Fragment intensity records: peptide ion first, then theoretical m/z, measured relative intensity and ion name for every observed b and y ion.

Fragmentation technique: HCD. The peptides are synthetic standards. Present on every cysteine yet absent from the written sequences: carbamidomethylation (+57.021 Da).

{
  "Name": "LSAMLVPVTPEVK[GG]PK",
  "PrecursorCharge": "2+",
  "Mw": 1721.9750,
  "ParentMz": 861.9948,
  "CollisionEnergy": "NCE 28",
  "peak_mz": [1108.636, 403.201, 1207.704, 516.285, 615.353, 811.467, 554.822, 912.515, 1320.789, 486.303, 272.160, 604.356, 1011.583, 244.166, 585.372],
  "int": [100, 12, 12, 10, 8, 8, 4, 4, 4, 3, 2, 2, 2, 1, 1],
  "annotation": ["y9", "b4", "y10", "b5", "b6", "y6", "y9++", "y7", "y11", "y3", "b3", "y10++", "y8", "y2", "y4"]
}

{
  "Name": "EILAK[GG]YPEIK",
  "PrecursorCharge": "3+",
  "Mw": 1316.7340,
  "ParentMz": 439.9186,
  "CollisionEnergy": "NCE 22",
  "peak_mz": [486.292, 538.311, 649.356, 481.769, 446.250, 243.650, 260.197, 243.134, 389.239, 147.113, 325.181, 891.493, 356.218, 594.853, 335.200, 962.531],
  "int": [100, 34, 31, 26, 24, 18, 18, 9, 7, 6, 3, 3, 2, 2, 1, 1],
  "annotation": ["y4", "y8++", "y5", "y7++", "y6++", "y4++", "y2", "b2", "y3", "y1", "y5++", "y6", "b3", "y9++", "b5++", "y7"]
}

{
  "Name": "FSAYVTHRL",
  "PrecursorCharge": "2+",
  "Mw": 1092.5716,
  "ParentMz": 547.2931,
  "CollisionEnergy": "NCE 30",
  "peak_mz": [526.310, 625.378, 859.478, 788.441, 235.108, 473.759, 430.243, 946.510, 394.724, 132.102, 425.262, 306.145, 288.203, 481.746, 469.208, 313.193],
  "int": [100, 96, 87, 71, 50, 46, 40, 32, 29, 27, 24, 18, 11, 11, 9, 8],
  "annotation": ["y4", "y5", "y7", "y6", "b2", "y8++", "y7++", "y8", "y6++", "y1", "y3", "b3", "y2", "b8++", "b4", "y5++"]
}

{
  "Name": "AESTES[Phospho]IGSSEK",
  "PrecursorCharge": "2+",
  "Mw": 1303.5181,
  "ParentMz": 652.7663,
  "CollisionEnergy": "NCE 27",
  "peak_mz": [201.087, 1104.446, 507.241, 1017.414, 787.323, 552.726, 620.325, 916.366, 147.113, 288.119, 450.219, 363.187, 509.210, 617.248, 389.167, 518.209],
  "int": [100, 83, 68, 41, 30, 28, 25, 19, 14, 13, 13, 11, 11, 9, 5, 5],
  "annotation": ["b2", "y10", "y5", "y9", "y7", "y10++", "y6", "y8", "y1", "b3", "y4", "y3", "y9++", "y11++", "b4", "b5"]
}